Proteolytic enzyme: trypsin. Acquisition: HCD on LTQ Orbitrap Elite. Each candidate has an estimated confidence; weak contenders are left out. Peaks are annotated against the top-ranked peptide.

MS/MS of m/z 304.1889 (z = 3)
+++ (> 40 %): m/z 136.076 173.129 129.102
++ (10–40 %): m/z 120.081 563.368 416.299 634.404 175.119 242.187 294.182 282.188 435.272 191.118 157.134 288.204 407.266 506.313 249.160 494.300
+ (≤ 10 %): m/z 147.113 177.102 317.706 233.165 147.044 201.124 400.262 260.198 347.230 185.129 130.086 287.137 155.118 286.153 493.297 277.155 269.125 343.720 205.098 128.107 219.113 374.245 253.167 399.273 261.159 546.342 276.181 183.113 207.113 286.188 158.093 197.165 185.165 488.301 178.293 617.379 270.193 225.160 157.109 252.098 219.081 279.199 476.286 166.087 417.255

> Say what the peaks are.
* 120.081 = Imm-F
* 129.102 = y1-H2O
* 130.086 = y1-NH3
* 136.076 = Imm-Y
* 147.113 = y1
* 157.134 = int LA-CO
* 185.129 = int LA
* 191.118 = int AF-CO
* 219.113 = int AF
* 233.165 = int FL-CO
* 249.160 = a2
* 261.159 = int FL
* 270.193 = int LR
* 277.155 = b2
* 282.188 = y4++
* 286.188 = y2-NH3
* 317.706 = y5++
* 374.245 = y6++
* 399.273 = y3-NH3
* 416.299 = y3
* 488.301 = int AFLR
* 546.342 = y4-NH3
* 563.368 = y4
* 617.379 = y5-NH3
* 634.404 = y5

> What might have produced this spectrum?
YLAFLRK (98%)

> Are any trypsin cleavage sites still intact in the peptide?
1, on the C-terminal side of R6.

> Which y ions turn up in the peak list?
y1, y3, y4, y5 and y6.